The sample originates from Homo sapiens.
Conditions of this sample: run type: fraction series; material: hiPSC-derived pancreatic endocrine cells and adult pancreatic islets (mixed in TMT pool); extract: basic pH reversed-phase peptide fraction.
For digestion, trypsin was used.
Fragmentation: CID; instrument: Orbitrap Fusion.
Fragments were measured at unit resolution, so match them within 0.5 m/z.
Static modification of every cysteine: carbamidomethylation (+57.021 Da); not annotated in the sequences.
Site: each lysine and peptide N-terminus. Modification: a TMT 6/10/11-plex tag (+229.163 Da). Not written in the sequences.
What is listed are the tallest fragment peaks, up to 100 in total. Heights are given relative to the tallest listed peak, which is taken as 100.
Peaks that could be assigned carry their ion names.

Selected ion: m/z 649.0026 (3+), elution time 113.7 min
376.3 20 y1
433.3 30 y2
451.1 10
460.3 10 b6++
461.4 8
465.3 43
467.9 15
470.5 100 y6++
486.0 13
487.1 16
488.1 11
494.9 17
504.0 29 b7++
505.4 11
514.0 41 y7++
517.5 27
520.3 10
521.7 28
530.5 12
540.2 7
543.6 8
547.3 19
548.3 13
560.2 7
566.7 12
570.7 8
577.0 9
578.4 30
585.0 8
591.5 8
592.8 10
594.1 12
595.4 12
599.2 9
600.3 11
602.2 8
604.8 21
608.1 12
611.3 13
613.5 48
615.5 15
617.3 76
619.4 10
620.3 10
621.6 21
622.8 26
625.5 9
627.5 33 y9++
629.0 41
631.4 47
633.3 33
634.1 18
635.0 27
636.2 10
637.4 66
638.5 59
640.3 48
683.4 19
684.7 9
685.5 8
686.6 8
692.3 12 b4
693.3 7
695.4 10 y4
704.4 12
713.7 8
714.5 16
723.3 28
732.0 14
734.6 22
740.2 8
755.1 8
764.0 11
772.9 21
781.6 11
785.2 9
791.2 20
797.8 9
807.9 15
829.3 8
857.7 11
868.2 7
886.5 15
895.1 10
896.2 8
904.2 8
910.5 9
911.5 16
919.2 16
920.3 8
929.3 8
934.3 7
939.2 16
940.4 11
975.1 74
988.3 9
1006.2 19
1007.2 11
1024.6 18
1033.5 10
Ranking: {"MAIM[+15.9949]VQSPM[+15.9949]FDGK": "low", "M[+15.9949]AIMVQSPM[+15.9949]FDGK": "low"}
Too few site-determining ions to place the modification firmly.
Source protein: Poly [ADP-ribose] polymerase 1 (PARP1, P09874)
Location: 35-47
Protein's organism: Homo sapiens